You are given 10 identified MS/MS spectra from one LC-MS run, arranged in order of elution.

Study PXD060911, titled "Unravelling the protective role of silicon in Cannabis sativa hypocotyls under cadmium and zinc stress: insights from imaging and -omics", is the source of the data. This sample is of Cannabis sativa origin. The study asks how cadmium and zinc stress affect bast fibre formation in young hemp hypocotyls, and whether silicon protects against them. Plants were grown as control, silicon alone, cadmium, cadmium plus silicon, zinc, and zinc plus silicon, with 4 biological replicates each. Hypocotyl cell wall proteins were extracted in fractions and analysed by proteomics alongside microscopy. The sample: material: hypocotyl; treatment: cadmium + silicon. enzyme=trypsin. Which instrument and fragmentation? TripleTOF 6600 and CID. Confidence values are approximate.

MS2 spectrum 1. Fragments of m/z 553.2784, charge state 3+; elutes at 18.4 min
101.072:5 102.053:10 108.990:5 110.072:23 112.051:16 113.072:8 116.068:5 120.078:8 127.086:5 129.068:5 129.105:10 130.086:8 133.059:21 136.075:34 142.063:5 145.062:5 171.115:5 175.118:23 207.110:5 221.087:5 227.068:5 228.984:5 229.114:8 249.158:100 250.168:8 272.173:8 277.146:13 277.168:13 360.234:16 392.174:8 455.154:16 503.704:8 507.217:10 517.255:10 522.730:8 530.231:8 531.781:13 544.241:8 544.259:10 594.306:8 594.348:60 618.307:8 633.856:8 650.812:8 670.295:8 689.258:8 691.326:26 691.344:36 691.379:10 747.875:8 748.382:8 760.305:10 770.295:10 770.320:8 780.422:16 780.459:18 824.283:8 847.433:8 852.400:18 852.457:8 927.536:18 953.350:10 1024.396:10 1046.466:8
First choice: YIDSDHFSVPHGKR
Confidence: 0.99
Other candidates: none
Precursor mass error: +7.5 ppm
Intensity explained: 43%
Cleavages seen: 7 of 13
Neutral mass: 1656.813 Da
Assignments: Imm-H (110.072); Imm-F (120.078); Imm-Y (136.075); y1 (175.118); a2 (249.158); y3 (360.234); b3 (392.174); internal DSDH (455.154); y5 (594.348); y12²⁺ (691.326); y13²⁺ (747.875); y13²⁺ 13C (748.382); y7 (780.459); b9-H2O (1046.466)

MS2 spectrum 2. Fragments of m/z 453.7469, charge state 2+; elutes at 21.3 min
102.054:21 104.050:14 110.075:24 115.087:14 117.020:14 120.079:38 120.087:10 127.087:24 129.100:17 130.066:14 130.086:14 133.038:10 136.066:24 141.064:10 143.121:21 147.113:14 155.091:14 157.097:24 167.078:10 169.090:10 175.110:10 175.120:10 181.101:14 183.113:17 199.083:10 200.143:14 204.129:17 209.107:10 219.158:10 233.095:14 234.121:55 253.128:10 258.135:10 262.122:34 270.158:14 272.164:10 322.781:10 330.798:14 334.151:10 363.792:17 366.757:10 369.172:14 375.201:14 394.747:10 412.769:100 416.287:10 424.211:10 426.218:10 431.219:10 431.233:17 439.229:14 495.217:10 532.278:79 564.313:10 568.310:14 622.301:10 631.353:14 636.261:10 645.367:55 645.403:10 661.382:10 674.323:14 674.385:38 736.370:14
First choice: NFITAQGR
Confidence: 0.90
Other candidates: none
Precursor mass error: +8.1 ppm
Intensity explained: 27%
Cleavages seen: 4 of 7
Neutral mass: 905.479 Da
Assignments: Imm-F (120.079); y1 (175.120); a2 (234.121); y5-NH3²⁺ (258.135); b2 (262.122); b3 (375.201); y4 (431.233); y5 (532.278); y6 (645.367)

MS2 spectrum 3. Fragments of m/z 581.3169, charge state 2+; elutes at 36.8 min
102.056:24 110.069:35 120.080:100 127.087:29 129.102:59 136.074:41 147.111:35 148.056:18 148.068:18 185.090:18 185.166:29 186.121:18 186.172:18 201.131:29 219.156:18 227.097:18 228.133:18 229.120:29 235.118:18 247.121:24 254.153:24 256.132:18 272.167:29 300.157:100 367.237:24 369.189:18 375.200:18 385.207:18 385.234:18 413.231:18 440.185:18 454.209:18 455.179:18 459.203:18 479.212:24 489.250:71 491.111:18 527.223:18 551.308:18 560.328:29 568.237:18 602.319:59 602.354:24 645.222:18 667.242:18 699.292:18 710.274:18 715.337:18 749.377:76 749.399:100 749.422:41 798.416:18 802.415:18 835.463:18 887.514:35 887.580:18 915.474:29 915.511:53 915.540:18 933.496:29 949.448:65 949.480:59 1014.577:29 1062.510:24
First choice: LDALFINNNK
Confidence: 0.99
Other candidates: none
Precursor mass error: +0.2 ppm
Intensity explained: 32%
Cleavages seen: 7 of 9
Neutral mass: 1160.619 Da
Assignments: Imm-F (120.080); y1-H2O (129.102); y1 (147.111); b2 (229.120); a3 (272.167); b3 (300.157); y3 (375.200); b4 (413.231); y4 (489.250); y5 (602.319); y6 (749.399)

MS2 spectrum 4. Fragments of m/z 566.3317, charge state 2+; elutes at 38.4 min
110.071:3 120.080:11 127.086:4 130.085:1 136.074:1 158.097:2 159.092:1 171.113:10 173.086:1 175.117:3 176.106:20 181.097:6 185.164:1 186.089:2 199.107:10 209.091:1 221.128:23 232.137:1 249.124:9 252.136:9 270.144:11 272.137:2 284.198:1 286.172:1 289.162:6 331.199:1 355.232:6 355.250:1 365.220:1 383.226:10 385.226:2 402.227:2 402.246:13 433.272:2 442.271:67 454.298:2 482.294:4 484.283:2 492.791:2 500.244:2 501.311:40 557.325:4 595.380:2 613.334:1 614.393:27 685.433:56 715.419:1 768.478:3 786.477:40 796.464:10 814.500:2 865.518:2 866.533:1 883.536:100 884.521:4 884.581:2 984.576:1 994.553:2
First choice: FTPTAIVIGGR
Confidence: 0.99
Other candidates: none
Precursor mass error: +3.6 ppm
Intensity explained: 86%
Cleavages seen: 10 of 10
Neutral mass: 1130.649 Da
Assignments: Imm-F (120.080); internal IG (171.113); y1 (175.117); internal TP-H2O (181.097); internal TP (199.107); a2 (221.128); y2 (232.137); b2 (249.124); internal PTA (270.144); y3-NH3 (272.137); internal AIV (284.198); internal TAI (286.172); y3 (289.162); internal PTAI (383.226); y4-NH3 (385.226); y4 (402.246); y9-H2O²⁺ (433.272); y9²⁺ (442.271); internal PTAIV (482.294); y5-NH3 (484.283); y10²⁺ (492.791); b5-H2O (500.244); y5 (501.311); precursor-H2O²⁺ (557.325); internal PTAIVI (595.380); b6-H2O (613.334); y6 (614.393); y7 (685.433); y8-H2O (768.478); y8 (786.477); y9-H2O (865.518); y9 (883.536); y10 (984.576)

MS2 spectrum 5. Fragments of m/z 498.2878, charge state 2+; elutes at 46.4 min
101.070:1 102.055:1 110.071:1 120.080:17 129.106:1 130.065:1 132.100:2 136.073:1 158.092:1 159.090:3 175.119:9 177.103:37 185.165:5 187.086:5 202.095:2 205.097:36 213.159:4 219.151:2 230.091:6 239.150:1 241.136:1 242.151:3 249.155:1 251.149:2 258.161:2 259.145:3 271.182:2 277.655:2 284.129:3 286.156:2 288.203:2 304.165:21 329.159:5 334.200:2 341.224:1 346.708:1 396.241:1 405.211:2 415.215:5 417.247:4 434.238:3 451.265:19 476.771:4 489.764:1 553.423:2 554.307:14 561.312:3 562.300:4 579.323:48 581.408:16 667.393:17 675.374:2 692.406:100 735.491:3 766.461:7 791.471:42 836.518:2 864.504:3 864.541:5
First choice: GFVLQYLR
Confidence: 0.99
Other candidates: none
Precursor mass error: +1.0 ppm
Intensity explained: 75%
Cleavages seen: 6 of 7
Neutral mass: 994.561 Da
Assignments: Imm-Q (101.070); Imm-F (120.080); Imm-Y (136.073); y1-NH3 (158.092); y1 (175.119); a2 (177.103); internal VL-CO (185.165); b2-H2O (187.086); b2 (205.097); internal VL (213.159); internal LQ (242.151); b3-H2O (286.156); y2 (288.203); b3 (304.165); y5²⁺ (346.708); y6²⁺ (396.241); internal LQY (405.211); b4 (417.247); y3-NH3 (434.238); y3 (451.265); y4-H2O (561.312); y4-NH3 (562.300); y4 (579.323); y5-NH3 (675.374); y5 (692.406); y6 (791.471)

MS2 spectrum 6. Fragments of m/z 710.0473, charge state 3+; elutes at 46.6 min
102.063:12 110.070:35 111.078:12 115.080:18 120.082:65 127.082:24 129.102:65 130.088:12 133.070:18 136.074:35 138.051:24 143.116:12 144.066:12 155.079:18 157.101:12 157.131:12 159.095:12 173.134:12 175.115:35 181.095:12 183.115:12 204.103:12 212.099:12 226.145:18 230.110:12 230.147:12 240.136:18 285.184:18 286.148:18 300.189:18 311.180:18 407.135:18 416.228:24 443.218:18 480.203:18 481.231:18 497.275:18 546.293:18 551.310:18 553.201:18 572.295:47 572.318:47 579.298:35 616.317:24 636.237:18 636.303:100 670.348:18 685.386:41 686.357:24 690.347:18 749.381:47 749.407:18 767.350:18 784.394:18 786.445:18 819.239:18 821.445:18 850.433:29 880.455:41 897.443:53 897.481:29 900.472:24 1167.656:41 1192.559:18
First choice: VTGANVQNIPGLNTLGVSM[+15.9949]AR
Confidence: 0.90
Other candidates: none
Precursor mass error: +4.4 ppm
Intensity explained: 27%
Cleavages seen: 9 of 20
Neutral mass: 2127.120 Da
Assignments: b2-H2O (183.115); internal TGA (230.110); a3 (230.147); b3-H2O (240.136); b5 (443.218); y5 (579.298); y12²⁺ (616.317); y6 (636.303); b7 (670.348); y7 (749.407); b8 (784.394); y8-CH4SO (786.445); y8 (850.433); b9-NH3 (880.455); b9 (897.481); y17²⁺ (900.472)

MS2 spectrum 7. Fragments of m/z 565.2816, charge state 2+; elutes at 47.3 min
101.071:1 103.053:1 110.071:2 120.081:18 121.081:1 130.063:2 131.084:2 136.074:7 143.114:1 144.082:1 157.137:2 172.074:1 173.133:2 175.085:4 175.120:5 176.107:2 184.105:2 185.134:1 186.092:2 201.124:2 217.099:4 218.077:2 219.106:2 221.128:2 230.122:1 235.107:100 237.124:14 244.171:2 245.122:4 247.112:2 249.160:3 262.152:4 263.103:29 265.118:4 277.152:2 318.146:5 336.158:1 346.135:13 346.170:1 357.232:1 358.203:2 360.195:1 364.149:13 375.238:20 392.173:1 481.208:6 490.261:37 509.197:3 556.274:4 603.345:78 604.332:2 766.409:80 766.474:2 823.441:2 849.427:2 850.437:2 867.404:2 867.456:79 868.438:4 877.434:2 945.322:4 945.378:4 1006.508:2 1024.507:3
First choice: DFTYIDLSR
Confidence: 0.99
Other candidates: none
Precursor mass error: +3.1 ppm
Intensity explained: 86%
Cleavages seen: 7 of 8
Neutral mass: 1128.549 Da
Assignments: Imm-F (120.081); Imm-Y (136.074); y1 (175.120); internal LS (201.124); a2 (235.107); y4-NH3²⁺ (237.124); y2-NH3 (245.122); internal YI-CO (249.160); y2 (262.152); b2 (263.103); internal TY (265.118); internal YI (277.152); a3 (336.158); b3-H2O (346.135); b3 (364.149); y3 (375.238); y4 (490.261); b4-H2O (509.197); precursor-H2O²⁺ (556.274); y5 (603.345); y6 (766.409); y7-NH3 (850.437); y7 (867.456)

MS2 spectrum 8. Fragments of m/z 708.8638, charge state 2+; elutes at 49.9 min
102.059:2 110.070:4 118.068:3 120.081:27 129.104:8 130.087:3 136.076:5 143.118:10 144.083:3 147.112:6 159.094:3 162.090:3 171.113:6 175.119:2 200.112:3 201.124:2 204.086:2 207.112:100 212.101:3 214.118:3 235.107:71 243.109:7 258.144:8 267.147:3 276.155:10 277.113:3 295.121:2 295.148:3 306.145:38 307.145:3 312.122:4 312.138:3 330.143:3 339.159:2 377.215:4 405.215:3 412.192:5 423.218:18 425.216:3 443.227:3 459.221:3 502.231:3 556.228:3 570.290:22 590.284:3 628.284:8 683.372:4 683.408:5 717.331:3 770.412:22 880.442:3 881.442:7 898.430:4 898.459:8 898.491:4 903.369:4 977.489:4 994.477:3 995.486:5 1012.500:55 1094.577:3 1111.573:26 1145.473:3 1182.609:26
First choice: SFAVNQSLFFEK
Confidence: 0.99
Other candidates: none
Precursor mass error: +3.2 ppm
Intensity explained: 80%
Cleavages seen: 10 of 11
Protein: peroxidase (G4B88_014973, A0A7J6F093)
Protein's organism: Cannabis sativa
Neutral mass: 1415.713 Da
Assignments: Imm-F (120.081); y1-NH3 (130.087); internal AV-CO (143.118); y1 (147.112); internal AV (171.113); internal SL (201.124); a2 (207.112); internal VN (214.118); b2 (235.107); internal NQ (243.109); y2-H2O (258.144); y2 (276.155); b3 (306.145); a4 (377.215); b4 (405.215); y3 (423.218); b5-NH3 (502.231); y4 (570.290); y5 (683.372); y6 (770.412); y7-H2O (880.442); y7-NH3 (881.442); y7 (898.459); y8-NH3 (995.486); y8 (1012.500); y9 (1111.573); y10 (1182.609)

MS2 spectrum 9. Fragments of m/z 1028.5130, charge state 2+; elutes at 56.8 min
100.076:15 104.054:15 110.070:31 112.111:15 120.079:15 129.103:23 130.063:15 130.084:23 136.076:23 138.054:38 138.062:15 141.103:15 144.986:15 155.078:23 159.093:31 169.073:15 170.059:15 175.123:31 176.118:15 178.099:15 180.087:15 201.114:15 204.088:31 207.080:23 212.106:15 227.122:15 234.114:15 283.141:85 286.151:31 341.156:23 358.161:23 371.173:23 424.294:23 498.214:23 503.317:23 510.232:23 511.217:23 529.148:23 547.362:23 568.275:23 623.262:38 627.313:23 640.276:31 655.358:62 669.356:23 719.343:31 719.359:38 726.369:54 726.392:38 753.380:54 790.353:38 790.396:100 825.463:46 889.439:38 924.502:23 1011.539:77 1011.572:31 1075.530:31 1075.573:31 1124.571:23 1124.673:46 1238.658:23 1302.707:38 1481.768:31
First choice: LDPGQGWNLWVAPGTAM[+15.9949]AR
Confidence: 0.85
Other candidates: none
Precursor mass error: +5.7 ppm
Intensity explained: 20%
Cleavages seen: 5 of 18
Neutral mass: 2055.011 Da
Assignments: Imm-M (104.054); Imm-W (159.093); b6 (568.275); y7 (719.343); y8 (790.396); y9 (889.439); y10-CH4SO (1011.539); y10 (1075.530); y12-CH4SO (1238.658)

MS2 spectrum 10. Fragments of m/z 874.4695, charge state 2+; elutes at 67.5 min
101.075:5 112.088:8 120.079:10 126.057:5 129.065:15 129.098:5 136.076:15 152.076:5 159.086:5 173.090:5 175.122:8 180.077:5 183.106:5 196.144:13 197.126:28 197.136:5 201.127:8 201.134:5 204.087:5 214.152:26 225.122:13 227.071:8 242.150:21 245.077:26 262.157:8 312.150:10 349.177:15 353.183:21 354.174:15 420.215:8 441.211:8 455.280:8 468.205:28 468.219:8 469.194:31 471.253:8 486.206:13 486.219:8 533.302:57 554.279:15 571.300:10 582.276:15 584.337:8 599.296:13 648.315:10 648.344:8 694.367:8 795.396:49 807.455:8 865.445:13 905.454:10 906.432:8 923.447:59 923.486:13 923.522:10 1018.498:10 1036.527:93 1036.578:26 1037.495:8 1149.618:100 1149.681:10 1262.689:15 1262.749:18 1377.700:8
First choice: QIEDILLQFDLASSR
Confidence: 0.99
Other candidates: none
Precursor mass error: +5.3 ppm
Intensity explained: 67%
Cleavages seen: 12 of 14
Neutral mass: 1746.924 Da
Assignments: Imm-R-NH3 (112.088); Imm-F (120.079); y1 (175.122); a2 (214.152); b2-NH3 (225.122); b2 (242.150); internal ED (245.077); y3 (349.177); b3-H2O (353.183); y4 (420.215); internal DILL (455.280); b4-H2O (468.205); b4-NH3 (469.194); b4 (486.219); y5 (533.302); a5 (571.300); b5-NH3 (582.276); b5 (599.296); y6 (648.344); b6-H2O (694.367); y7 (795.396); b7-H2O (807.455); precursor-H2O²⁺ (865.445); y8-H2O (905.454); y8-NH3 (906.432); y8 (923.447); y9 (1036.527); y10 (1149.618); y11 (1262.689); y12 (1377.700)